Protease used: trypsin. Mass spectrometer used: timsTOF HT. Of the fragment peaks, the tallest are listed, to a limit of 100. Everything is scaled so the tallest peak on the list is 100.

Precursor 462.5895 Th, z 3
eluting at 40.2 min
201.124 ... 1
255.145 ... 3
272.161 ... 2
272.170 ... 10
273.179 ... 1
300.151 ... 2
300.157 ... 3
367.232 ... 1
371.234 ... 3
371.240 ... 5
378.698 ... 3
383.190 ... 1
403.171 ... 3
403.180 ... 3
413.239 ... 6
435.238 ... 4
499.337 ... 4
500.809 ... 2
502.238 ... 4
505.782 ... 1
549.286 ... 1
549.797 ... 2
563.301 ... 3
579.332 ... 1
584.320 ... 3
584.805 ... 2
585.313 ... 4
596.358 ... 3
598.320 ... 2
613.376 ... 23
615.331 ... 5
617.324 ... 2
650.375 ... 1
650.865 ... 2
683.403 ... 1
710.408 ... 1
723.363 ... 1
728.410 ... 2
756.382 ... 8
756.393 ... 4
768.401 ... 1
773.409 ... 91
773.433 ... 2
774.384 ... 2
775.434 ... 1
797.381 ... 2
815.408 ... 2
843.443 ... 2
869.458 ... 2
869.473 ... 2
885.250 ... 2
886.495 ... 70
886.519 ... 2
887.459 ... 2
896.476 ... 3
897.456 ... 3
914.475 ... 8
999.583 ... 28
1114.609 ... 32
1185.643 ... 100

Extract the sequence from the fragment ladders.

Neutral precursor mass: 1384.747 Da, from m/z 462.5895 at charge 3+.

Take water plus a proton (19.018) as the start and read the y series from the C-terminus:
y2 272.170: +253.152 = a mass that would fit P + R
y3 371.240: +99.070 = V
y4 499.337: +128.097 = K
y5 613.376: +114.039 = N
y6 773.409: +160.033 = C(+57.02)
y7 886.495: +113.086 = L/I
y8 999.583: +113.088 = L/I
y ion 1185.643: +186.060 = a mass that would fit W, or A + D, or E + G
Whole peptide (MH+) minus the last y ion: 200.11 = a mass that would fit L/I + S, or T + V

With a proton (1.007) as the starting point, the b ladder from the N-terminus reads:
b2 201.124: +200.117 = a mass that would fit L/I + S, or T + V
b3 272.161: +71.037 = A

From b 272.161, y 999.583 and the neutral mass: 115.02 = D

These singly charged ions give only part of the sequence: (200.117 Da)ADLLC(cam)NKV(253.152 Da). L = Leu or Ile.

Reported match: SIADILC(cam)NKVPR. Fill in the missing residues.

200.117 Da is SI, whose residues add up to 200.116.
253.152 Da is PR, whose residues add up to 253.154.
Total: 1384.750 Da calculated, 1384.747 Da from the precursor.

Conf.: 0.99
Peak labels: y2+ at 272.170 | y3+ at 371.240 | y4+ at 499.337 | y5+ at 613.376 | y6+ at 773.409 | y7+ at 886.495 | y8+ at 999.583 | y10+ at 1185.643 | b2+ at 201.124 | b3+ at 272.161 | y2-NH3+ at 255.145 | y5-NH3+ at 596.358 | y6-NH3+ at 756.382 | y6-NH3++ at 378.698 | y7-NH3+ at 869.473 | y7-NH3++ at 435.238 | y10-H2O++ at 584.320 | b10-NH3++ at 549.286 | internal IAD at 300.157 | internal C(cam)NK at 403.180 | internal IADI at 413.239 | internal DILC(cam) at 502.238